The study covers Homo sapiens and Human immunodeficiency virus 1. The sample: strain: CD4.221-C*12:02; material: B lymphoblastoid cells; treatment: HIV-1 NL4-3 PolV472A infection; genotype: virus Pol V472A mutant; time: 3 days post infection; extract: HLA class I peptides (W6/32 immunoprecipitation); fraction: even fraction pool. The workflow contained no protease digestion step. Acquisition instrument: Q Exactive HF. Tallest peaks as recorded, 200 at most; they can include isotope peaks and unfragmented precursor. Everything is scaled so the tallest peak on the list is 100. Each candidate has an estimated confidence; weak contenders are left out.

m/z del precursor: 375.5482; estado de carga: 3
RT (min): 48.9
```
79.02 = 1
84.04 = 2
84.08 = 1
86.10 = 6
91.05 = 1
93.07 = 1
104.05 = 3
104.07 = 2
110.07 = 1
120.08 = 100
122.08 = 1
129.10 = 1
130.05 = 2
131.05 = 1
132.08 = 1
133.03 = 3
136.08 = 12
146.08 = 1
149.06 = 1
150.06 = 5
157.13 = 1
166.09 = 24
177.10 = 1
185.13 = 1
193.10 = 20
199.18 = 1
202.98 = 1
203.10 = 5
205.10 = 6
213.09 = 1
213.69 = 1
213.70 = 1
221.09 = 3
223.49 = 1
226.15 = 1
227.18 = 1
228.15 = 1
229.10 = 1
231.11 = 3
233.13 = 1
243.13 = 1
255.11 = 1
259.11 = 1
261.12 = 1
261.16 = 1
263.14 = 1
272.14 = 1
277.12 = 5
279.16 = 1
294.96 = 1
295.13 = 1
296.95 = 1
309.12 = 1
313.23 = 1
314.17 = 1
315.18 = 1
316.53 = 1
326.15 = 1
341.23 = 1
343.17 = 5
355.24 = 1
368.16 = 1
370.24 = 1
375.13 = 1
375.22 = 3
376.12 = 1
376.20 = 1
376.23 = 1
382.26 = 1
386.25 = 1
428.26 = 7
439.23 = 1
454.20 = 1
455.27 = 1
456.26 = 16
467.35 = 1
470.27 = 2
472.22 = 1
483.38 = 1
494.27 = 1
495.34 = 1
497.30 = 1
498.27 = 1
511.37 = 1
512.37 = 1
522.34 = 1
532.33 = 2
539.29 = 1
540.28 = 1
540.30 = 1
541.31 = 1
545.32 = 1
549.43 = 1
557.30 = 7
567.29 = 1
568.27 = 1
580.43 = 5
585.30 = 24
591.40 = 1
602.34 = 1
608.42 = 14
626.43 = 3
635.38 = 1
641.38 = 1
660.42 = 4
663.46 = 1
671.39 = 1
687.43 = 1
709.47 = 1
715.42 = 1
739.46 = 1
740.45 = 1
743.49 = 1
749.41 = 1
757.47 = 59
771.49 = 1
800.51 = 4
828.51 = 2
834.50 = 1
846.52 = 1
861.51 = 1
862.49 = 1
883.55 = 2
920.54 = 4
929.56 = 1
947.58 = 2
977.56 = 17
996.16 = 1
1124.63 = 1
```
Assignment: FGYPKRLIM 0.99
PTMs: none
Calculated mass: 1123.6212 Da
Bonds covered: 8 of 8
Protein: Melanoma-associated antigen F1 (MAGEF1, Q9HAY2)
Taxon: Homo sapiens
Ions assigned:
- K-NH3 immonium, 84.08
- L/I immonium, 86.10
- M immonium, 104.05
- F immonium, 120.08
- Y immonium, 136.08
- y1, 150.06
- a2, 177.10
- int GY-CO, 193.10
- int LI-CO, 199.18
- b2, 205.10
- int GY, 221.09
- int PK, 226.15
- int LI, 227.18
- int YP-CO, 233.13
- int YP, 261.12
- y2, 263.14
- b3, 368.16
- int PKR, 382.26
- int PKRL, 495.34
- int KRLI, 511.37
- y4, 532.33
- int YPKR, 545.32
- int PKRLI, 608.42
- y5, 660.42
- y6-NH3, 740.45
- b6, 749.41
- y6, 757.47
- a7, 834.50
- b7, 862.49
- y7, 920.54
- y8, 977.56
- parent, 1124.63